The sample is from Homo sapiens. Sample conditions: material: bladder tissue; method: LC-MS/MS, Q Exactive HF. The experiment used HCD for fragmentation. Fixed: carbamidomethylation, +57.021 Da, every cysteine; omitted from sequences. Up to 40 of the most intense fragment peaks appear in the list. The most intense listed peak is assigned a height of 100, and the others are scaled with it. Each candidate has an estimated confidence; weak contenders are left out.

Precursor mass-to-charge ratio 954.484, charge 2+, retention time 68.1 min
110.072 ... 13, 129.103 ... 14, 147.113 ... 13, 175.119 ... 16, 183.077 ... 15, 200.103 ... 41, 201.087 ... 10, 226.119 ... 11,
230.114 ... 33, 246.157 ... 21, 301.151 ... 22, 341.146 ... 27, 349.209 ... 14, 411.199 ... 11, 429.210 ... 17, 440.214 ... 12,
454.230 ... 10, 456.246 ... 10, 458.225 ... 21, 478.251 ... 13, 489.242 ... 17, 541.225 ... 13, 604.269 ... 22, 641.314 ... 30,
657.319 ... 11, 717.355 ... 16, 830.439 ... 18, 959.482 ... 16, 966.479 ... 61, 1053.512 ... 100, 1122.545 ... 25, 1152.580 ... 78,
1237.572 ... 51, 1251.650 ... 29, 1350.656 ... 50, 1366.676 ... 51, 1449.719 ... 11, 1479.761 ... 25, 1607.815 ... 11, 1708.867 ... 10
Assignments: 147.113 = y1; 349.209 = y3; 478.251 = y4; 641.314 = y5; 966.479 = y8; 1053.512 = y9; 1152.580 = y10; 1251.650 = y11; 1366.676 = y12; 1479.761 = y13; 1607.815 = y15; 1708.867 = y16; 200.103 = b2; 301.151 = b3; 429.210 = b5; 657.319 = b7; 129.103 = y1-18; 183.077 = b2-17; 341.146 = b4-17; 411.199 = b5-18; 230.114 = int QT
Proposed sequence: AQTGALDVVSPLDYETTK (0.99)
Chemical formula: C83H134N20O31
Calculated monoisotopic mass: 1906.9524 Da
Cleavages seen: 12 of 17
Protein: Cadherin EGF LAG seven-pass G-type receptor 2 (CELSR2, Q9HCU4)